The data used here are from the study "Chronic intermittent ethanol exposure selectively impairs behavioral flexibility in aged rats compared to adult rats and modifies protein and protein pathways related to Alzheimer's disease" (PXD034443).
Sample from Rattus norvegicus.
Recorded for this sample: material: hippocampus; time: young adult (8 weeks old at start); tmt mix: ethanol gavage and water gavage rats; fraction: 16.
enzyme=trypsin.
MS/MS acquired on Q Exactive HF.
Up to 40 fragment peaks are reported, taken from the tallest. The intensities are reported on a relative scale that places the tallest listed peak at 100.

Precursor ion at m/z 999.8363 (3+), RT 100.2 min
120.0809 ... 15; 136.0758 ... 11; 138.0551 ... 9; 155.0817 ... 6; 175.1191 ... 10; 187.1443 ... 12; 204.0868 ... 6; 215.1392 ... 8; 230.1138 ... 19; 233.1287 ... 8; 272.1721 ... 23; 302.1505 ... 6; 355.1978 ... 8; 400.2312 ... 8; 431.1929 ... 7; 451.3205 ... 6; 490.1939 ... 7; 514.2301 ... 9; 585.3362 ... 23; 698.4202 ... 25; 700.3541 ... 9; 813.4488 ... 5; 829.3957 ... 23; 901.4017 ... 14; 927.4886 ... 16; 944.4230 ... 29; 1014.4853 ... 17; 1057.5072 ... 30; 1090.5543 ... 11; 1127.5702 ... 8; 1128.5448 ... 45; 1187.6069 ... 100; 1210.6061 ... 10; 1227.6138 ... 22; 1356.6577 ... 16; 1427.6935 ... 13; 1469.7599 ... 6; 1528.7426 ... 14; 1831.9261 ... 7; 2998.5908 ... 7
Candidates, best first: {"TQAQQTQDLLTQLTAEVAIDENWQPR": 0.99}
PTMs: none
Calculated monoisotopic mass: 2996.4839 Da
From protein: Zinc finger FYVE-type containing 19 (Zfyve19, A0A8I6GL48)
Position in protein: 214-239
Organism: Rattus norvegicus
Order not shown by the fragments: T1-Q2, A3-D8, T11-L13, A15-E16, N22-W23
Ions assigned:
mz,ion
175.1191,y1
187.1443,int(LT-28)
215.1392,int(LT)
230.1138,b2
272.1721,y2
400.2312,y3
700.3541,y5
829.3957,y6
901.4017,b8
944.4230,y7
1014.4853,b9
1057.5072,y8
1127.5702,b10
1128.5448,y9
1210.6061,b11-18
1227.6138,y10
1427.6935,y12
1469.7599,b13
1528.7426,y13